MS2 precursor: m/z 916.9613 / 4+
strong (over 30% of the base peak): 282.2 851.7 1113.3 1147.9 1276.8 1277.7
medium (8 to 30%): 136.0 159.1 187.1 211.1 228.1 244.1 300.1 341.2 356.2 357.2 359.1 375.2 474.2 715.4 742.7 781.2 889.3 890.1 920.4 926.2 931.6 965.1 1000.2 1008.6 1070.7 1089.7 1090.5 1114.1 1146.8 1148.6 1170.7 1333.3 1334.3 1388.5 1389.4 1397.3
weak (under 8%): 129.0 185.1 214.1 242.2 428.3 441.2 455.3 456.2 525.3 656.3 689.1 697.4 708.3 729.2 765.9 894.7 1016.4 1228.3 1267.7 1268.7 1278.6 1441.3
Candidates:
* VSIVGWMVQLPDDPEHPDIFQLNNPDKGNVYK, 99%
PTMs: none
Elemental formula: C166H250N42O50S
Calculated monoisotopic mass: 3663.8032 Da
Precursor mass error: +3.5 ppm
Intensity explained: 42%
Bonds covered: 11 of 31
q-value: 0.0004
Source protein: Ras-specific guanine nucleotide-releasing factor RalGPS1 (Ralgps1, A2AR50)
Order not fixed by the main ion series: V1-S2, G5-V8, D13-F20, Q21-N24, P25-D26, K27-K32
Interpreted peaks:
708.3,y6+
920.4,y8+
1389.4,y12+
1170.7,y20++
1228.3,y21++
1276.8,y22++
851.7,y22+++
1333.3,y23++
889.3,y23+++
1397.3,y24++
1089.7,y28+++
187.1,b2+
300.1,b3+
1016.4,y9-H2O+
931.6,y16++ or y24+++
1000.2,b9+ or y17++
1008.6,b18++ or y26+++
1113.3,b10+ or y19++
136.0,imm(Y)

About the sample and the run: Derived from Mus musculus. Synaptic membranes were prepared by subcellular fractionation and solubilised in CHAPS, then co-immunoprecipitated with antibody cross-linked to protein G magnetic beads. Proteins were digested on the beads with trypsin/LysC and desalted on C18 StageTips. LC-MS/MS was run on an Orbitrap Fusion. The enzyme used for digestion was trypsin. Instrument: Orbitrap Fusion; fragmentation: HCD. The fragment scans are low resolution (about ±0.5 m/z).